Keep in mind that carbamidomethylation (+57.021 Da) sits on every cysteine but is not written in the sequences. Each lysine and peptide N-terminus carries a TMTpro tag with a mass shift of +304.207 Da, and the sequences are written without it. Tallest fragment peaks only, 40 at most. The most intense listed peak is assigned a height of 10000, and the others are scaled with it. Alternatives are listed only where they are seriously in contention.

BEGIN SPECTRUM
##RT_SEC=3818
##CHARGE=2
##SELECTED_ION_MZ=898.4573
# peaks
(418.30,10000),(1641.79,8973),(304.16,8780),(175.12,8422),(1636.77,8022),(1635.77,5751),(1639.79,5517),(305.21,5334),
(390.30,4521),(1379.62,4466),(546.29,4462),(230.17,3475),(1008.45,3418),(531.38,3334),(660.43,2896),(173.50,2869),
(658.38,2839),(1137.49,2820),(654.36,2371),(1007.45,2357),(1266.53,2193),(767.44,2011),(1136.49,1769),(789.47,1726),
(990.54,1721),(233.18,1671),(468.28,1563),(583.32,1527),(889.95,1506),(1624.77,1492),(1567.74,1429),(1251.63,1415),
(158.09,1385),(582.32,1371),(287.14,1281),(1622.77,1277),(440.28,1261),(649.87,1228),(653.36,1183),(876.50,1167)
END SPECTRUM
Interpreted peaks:
y1	175.12
y2	304.16
y4	546.29
y8	1007.45
y9	1136.49
b1	418.30
b2	531.38
b3	660.43
b4	789.47
b5	876.50
b6	990.54
y1-17	158.09
y2-17	287.14
a1	390.30
cleaved tag	305.21
Top hit: LLEESNMELEER [firm]
Formula: C69[13C]7H127N17[15N]2O28S
Calculated mass: 1794.8994 Da
Matched intensity: 45%
Precursor neutral mass: 1794.900 Da

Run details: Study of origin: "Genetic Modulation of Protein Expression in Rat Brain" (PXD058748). The sample was obtained from Rattus norvegicus. Experimental condition: material: whole brain. The proteins underwent trypsin digestion. Fragment spectra were generated by HCD and measured on Orbitrap Fusion.